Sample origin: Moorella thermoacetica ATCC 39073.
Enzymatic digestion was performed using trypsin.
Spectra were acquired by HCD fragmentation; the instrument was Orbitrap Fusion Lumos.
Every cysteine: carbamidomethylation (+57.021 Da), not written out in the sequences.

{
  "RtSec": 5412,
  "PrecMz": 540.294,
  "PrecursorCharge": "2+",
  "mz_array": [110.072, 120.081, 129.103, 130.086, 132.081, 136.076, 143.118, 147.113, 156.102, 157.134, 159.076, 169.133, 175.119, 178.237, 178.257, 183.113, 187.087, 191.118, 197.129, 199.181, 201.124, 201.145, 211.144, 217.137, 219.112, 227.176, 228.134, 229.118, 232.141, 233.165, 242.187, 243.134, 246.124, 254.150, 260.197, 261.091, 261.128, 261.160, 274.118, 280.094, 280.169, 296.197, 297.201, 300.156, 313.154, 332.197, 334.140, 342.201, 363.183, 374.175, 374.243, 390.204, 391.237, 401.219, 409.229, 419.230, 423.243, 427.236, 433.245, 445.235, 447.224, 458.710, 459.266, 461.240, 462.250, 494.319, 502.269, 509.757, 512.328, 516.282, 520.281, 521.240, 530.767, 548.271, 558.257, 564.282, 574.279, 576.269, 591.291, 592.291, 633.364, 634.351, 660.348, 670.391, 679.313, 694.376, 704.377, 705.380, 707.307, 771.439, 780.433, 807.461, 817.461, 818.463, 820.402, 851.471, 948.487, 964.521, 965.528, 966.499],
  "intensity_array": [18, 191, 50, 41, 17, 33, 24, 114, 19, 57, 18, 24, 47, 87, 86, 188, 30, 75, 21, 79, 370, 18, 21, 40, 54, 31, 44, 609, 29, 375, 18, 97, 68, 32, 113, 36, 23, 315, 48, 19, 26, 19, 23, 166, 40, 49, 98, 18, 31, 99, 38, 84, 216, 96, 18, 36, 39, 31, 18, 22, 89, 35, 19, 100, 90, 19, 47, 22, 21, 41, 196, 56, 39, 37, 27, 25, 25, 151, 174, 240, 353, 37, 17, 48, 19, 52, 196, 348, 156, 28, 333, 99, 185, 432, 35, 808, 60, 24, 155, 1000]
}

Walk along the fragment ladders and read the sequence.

The precursor ion (m/z 540.294, charge 2+) has a neutral mass of 1078.573 Da.

From the C-terminus, the y series, with water plus one proton (19.018) as its origin:
y1 147.113: +128.095 = K
y2 260.197: +113.084 = L/I
y3 391.237: +131.040 = M
y4 520.281: +129.044 = E
y5 633.364: +113.083 = L/I
y6 780.433: +147.069 = F
y7 851.471: +71.038 = A
y8 966.499: +115.028 = D
Step from the last y ion to MH+: 113.08 = L/I

b series, N-terminal end first, starting from the mass of a proton (1.007):
b2 229.118: +228.111 = maybe D + L/I, or E + V, or M + P; order not shown
b3 300.156: +71.038 = A
b4 447.224: +147.068 = F

IDAFLEMIK matches; calculated mass 1078.573 Da. The masses do not tell L from I, so that choice is not read from the ladders.

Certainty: 99%
Ions assigned:
* 120.081 = immonium F
* 129.103 = y1-18
* 130.086 = y1-17
* 147.113 = y1
* 191.118 = int. AF-28
* 201.124 = a2
* 219.112 = int. AF
* 229.118 = b2
* 242.187 = y2-18
* 243.134 = int. LE
* 260.197 = y2
* 261.091 = int. EM
* 300.156 = b3
* 332.197 = int. AFL
* 334.140 = int. DAF
* 374.175 = int. LEM
* 390.204 = int. FLE
* 391.237 = y3
* 419.230 = a4
* 447.224 = b4
* 461.240 = int. AFLE
* 502.269 = y4-18
* 520.281 = y4
* 521.240 = int. FLEM
* 633.364 = y5
* 780.433 = y6
* 851.471 = y7
* 948.487 = y8-18
* 966.499 = y8
Probably co-isolated: IFIIEVMGR (2+, m/z 539.31): y1 175.119, y2 232.141, b2 261.160, y3 363.183, b3 374.243, y4 462.250, y5 591.291, y6 704.377, y7 817.461